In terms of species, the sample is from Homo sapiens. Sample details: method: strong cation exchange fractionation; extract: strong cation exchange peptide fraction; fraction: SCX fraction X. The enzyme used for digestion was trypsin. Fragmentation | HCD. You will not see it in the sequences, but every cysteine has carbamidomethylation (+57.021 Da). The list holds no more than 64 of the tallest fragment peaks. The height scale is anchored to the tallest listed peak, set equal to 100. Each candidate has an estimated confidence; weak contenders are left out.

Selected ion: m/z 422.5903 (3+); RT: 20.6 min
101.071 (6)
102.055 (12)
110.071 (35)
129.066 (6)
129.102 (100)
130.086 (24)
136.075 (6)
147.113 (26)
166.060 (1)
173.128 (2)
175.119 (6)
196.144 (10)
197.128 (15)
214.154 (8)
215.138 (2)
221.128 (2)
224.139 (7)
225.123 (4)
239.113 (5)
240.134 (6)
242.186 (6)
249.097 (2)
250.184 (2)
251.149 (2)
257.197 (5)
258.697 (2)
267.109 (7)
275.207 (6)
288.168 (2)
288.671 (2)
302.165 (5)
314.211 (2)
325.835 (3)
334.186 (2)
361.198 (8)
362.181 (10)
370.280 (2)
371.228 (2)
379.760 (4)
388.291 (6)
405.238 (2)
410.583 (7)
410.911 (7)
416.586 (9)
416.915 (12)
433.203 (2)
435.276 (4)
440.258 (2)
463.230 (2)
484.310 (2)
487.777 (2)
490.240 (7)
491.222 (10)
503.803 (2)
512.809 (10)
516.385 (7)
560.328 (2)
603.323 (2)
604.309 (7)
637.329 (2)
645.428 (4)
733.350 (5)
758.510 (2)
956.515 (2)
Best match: QIHELEKIKK 99%
Modifications: none
Theoretical neutral mass: 1264.7503 Da
Precursor error: -1.0 ppm
Intensity explained: 81%
Bonds covered: 7 of 9
From protein: Myosin-8 (MYH8, P13535)
Location: 1525-1534
Protein's organism: Homo sapiens
Order not shown by the fragments: Q1-I2, H3-E4
Explained peaks: 129.102 = y1-H2O, 110.071 = imm. H, 147.113 = y1, 130.086 = y1-NH3, 102.055 = imm. E, 416.915 = p-NH3+++, 512.809 = y8++, 491.222 = b4-NH3, 362.181 = b3-NH3, 416.586 = p-H2O+++, 214.154 = a2, 361.198 = b3-H2O, 490.240 = b4-H2O, 267.109 = internal HE, 516.385 = y4, 224.139 = b2-H2O, 604.309 = b5-NH3, 388.291 = y3, 101.071 = a1, 275.207 = y2, 242.186 = internal KI, 257.197 = y2-H2O, 239.113 = internal HE-CO, 302.165 = b5-H2O++, 733.350 = b6-NH3, 645.428 = y5, 379.760 = y6++, 435.276 = y7-H2O++, 225.123 = b2-NH3, 560.328 = b9++, 249.097 = internal HE-H2O, 758.510 = y6, 371.228 = internal LEK, 603.323 = b5-H2O, 251.149 = internal IH, 503.803 = y8-H2O++, 370.280 = y3-H2O, 250.184 = y4-NH3++, 484.310 = internal LEKI, 258.697 = y4++, 314.211 = y5-H2O++